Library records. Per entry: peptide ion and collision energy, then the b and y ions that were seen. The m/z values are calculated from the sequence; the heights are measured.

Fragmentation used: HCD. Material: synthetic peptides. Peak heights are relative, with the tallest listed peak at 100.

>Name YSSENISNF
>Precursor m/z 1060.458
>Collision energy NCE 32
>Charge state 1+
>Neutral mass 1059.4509
mz=166.086 int=7 [y1], mz=251.103 int=49 [b2], mz=280.129 int=26 [y2], mz=338.135 int=20 [b3], mz=367.161 int=29 [y3],
mz=467.177 int=42 [b4], mz=581.220 int=100 [b5], mz=694.304 int=80 [b6], mz=781.336 int=12 [b7], mz=895.379 int=4 [b8]

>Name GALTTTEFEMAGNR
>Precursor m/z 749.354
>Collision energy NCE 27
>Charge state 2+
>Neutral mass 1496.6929
mz=129.066 int=5 [b2], mz=175.119 int=7 [y1], mz=242.150 int=31 [b3], mz=289.162 int=7 [y2], mz=343.198 int=33 [b4],
mz=346.183 int=27 [y3], mz=417.220 int=19 [y4], mz=444.245 int=5 [b5], mz=548.261 int=33 [y5], mz=628.782 int=9 [y11^2],
mz=674.336 int=5 [b7], mz=677.304 int=42 [y6], mz=824.372 int=86 [y7], mz=953.415 int=63 [y8], mz=1054.462 int=98 [y9],
mz=1152.524 int=19 [b11], mz=1155.510 int=100 [y10], mz=1256.558 int=62 [y11]

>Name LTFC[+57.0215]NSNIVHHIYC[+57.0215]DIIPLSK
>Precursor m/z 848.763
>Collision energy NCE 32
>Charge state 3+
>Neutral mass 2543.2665
mz=147.113 int=6 [y1], mz=215.139 int=15 [b2], mz=234.145 int=28 [y2], mz=347.229 int=3 [y3], mz=444.282 int=100 [y4],
mz=557.366 int=5 [y5], mz=670.450 int=7 [y6], mz=679.860 int=5 [y11^2], mz=748.390 int=5 [y12^2], mz=797.924 int=6 [y13^2],
mz=854.466 int=3 [y14^2], mz=937.919 int=11 [b15^2], mz=945.507 int=5 [y8], mz=955.004 int=5 [y16^2], mz=1012.025 int=13 [y17^2],
mz=1092.040 int=14 [y18^2], mz=1108.571 int=8 [y9], mz=1165.575 int=8 [y19^2], mz=1216.099 int=3 [y20^2], mz=1221.655 int=4 [y10],
mz=1358.714 int=6 [y11], mz=1495.773 int=4 [y12]